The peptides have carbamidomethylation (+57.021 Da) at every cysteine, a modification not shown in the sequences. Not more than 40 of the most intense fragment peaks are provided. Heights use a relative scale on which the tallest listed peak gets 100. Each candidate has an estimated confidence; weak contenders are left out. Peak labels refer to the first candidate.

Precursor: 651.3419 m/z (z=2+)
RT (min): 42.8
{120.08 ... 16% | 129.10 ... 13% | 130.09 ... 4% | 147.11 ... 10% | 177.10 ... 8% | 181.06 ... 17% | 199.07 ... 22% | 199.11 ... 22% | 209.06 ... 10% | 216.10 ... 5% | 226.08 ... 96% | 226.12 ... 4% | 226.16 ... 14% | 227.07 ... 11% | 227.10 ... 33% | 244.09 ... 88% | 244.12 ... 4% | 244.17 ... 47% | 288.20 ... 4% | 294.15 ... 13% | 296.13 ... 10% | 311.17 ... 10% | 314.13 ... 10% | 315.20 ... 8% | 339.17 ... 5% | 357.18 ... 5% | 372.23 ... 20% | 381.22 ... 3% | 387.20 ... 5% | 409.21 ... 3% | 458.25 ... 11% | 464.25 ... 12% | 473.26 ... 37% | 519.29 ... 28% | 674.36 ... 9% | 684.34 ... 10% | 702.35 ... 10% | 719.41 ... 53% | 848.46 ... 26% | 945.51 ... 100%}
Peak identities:
147.11,y_1
244.17,y_2
315.20,y_3
372.23,y_4
519.29,y_5
719.41,y_7
848.46,y_8
945.51,y_9
473.26,y_9^2
244.09,b_2
357.18,b_3
129.10,y_1-H2O
130.09,y_1-NH3
226.16,y_2-H2O
464.25,y_9-H2O^2
226.08,b_2-H2O
227.07,b_2-NH3
339.17,b_3-H2O
216.10,a_2
199.11,internal PE-CO
226.12,internal GAP
227.10,internal PE
296.13,internal PES-H2O
314.13,internal PES
120.08,imm(F)
Proposed peptide: ENLPESIFGAPK
Posterior probability: 0.99
Modified residues: none
Theoretical neutral mass: 1300.6663 Da
Precursor mass error: +2.2 ppm
Share of listed intensity explained: 83%

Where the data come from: Source species: Homo sapiens. Ion dissociation was performed by HCD.